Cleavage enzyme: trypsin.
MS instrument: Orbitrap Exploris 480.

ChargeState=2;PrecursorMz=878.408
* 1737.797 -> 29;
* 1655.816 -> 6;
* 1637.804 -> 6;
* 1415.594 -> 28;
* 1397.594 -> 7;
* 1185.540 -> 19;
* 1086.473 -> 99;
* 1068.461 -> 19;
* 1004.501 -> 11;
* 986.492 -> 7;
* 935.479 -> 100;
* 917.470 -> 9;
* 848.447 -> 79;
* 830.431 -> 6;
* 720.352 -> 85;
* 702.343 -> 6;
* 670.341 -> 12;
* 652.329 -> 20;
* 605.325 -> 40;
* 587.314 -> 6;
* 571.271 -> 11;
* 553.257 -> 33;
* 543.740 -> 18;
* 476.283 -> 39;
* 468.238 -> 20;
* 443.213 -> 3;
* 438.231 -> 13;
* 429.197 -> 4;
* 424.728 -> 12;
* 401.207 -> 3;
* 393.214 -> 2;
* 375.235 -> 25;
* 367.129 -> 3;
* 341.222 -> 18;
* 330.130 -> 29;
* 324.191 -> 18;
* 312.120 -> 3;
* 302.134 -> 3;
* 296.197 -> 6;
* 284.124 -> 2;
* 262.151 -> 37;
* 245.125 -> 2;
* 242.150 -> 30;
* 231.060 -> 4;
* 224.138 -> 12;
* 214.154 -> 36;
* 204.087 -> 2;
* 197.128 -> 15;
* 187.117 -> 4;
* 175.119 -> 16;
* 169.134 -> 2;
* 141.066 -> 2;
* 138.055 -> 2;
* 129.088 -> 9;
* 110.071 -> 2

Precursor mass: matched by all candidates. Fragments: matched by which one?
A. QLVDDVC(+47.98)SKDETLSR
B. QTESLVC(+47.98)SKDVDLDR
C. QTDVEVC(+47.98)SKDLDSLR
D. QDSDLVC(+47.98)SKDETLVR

Answer: A, QLVDDVC(+47.98)SKDETLSR.

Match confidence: 90%
Assigned peaks: y(8) (935.479) | y(9) (1086.473) | y(6) (720.352) | y(7) (848.447) | y(5) (605.325) | y(4) (476.283) | y(2) (262.151) | a(2) (214.154) | b(5)-H2O (553.257) | b(2) (242.150) | internal VDD (330.130) | y(12) (1415.594) | y(3) (375.235) | b(6)-H2O (652.329) | y(8) 2+ (468.238) | y(10) (1185.540) | y(9)-H2O (1068.461) | b(3) (341.222) | b(3)-NH3 (324.191) | y(9) 2+ (543.740) | y(1) (175.119) | b(4)-H2O (438.231) | b(2)-H2O (224.138) | b(6) (670.341) | y(7) 2+ (424.728) | b(5) (571.271) | y(8)-H2O (917.470) | y(12)-H2O (1397.594) | y(5)-H2O (587.314) | y(6)-H2O (702.343) | y(7)-H2O (830.431) | internal VDDV (429.197) | internal DD (231.060) | internal LVDD (443.213) | internal C(+47.98)SK (367.129) | y(2)-NH3 (245.125)